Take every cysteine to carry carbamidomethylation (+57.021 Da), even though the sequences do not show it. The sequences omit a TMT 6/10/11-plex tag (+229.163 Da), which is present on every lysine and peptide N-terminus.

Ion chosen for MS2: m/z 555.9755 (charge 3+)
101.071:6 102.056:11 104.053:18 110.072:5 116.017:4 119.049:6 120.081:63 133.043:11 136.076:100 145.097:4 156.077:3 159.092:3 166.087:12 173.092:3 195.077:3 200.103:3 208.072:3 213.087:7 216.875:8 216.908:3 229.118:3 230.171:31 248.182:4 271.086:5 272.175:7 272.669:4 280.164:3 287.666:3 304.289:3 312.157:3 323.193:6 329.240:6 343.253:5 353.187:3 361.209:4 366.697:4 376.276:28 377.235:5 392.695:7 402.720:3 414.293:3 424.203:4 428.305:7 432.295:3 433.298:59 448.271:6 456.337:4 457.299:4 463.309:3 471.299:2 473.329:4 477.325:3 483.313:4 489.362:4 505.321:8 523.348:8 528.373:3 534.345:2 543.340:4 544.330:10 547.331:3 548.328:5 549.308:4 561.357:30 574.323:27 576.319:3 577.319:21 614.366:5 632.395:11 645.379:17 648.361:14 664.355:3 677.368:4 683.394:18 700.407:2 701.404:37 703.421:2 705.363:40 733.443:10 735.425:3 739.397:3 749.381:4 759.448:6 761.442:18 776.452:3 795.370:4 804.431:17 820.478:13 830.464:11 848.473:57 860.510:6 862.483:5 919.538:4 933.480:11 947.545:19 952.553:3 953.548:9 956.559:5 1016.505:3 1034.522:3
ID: LACMVETAQGK (99%)
Modifications: only the fixed ones; Precursor mass error: +3.1 ppm; Explained intensity: 34%; Bonds covered: 10 of 10; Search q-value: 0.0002; Protein match: ATP-dependent RNA helicase DHX29 (Dhx29, D3ZHW0); Position in protein: 1240-1250; Protein's organism: Rattus norvegicus; Precursor neutral mass: 1664.905 Da; Order taken from the database: none
Labelled peaks: y2 (433.298); b4 (705.363); cleaved tag (230.171); y3 (561.357); y1 (376.276); b3 (574.323); Imm-M (104.053); b5 (804.431); b6 (933.480); y4 (632.395); Imm-C(cam) (133.043); Imm-E (102.056); y3-NH3 (544.330); y5 (733.443); Imm-Q (101.071); y6 (862.483); b1 (343.253); a4 (677.368); y3-NH3(2+) (272.669); b2 (414.293); b7 (1034.522); b7-H2O (1016.505)

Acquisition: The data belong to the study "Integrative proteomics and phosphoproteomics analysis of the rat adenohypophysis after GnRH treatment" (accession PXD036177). Taxon: Rattus norvegicus. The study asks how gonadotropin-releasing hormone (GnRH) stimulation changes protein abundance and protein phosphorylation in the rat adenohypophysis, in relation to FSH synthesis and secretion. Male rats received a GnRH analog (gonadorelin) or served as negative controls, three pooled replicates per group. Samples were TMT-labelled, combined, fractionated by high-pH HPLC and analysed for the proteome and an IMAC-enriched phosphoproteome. Digested with trypsin. Measured on Q Exactive HF (HCD).